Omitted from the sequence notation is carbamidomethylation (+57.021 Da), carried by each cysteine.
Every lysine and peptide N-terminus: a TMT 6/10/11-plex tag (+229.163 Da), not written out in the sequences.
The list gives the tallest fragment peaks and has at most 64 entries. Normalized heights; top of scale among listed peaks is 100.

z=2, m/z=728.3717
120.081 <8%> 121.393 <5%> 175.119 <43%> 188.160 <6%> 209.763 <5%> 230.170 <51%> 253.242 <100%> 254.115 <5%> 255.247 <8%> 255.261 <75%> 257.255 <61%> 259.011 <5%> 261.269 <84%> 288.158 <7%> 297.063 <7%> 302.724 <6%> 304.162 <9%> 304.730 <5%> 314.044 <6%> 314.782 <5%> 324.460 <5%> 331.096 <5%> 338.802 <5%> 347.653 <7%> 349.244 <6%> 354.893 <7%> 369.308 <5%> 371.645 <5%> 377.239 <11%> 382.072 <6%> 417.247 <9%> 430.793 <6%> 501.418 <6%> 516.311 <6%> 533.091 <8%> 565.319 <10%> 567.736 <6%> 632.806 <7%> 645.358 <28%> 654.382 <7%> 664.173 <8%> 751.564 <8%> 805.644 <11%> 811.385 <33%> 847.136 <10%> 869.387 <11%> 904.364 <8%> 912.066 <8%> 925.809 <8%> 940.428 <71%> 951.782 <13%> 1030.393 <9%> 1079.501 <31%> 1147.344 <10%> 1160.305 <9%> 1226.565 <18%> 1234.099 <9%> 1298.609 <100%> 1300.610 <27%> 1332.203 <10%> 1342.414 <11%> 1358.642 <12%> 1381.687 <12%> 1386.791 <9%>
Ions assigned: 175.119 [y1], 304.162 [y2], 417.247 [y3], 516.311 [y4], 645.358 [y5], 1079.501 [y9], 377.239 [b1], 565.319 [b3], 811.385 [b5], 940.428 [b6], 349.244 [a1], 120.081 [Imm-F], 230.170 [whole tag]
Assignment: FSTMDEVLER (prob. 99%)
PTMs: only the fixed ones | Calculated mass: 1454.7278 Da | Precursor mass error: +0.7 ppm | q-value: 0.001 | Species: Mytilus galloprovincialis | Precursor neutral mass: 1454.729 Da | Residues the ladder does not order: S2-T3, M4-D5

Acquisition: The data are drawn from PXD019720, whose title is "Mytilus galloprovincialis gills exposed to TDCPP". Derived from Mytilus galloprovincialis. Enzyme used for proteolysis: trypsin. For these measurements the instrument was LTQ Orbitrap Elite.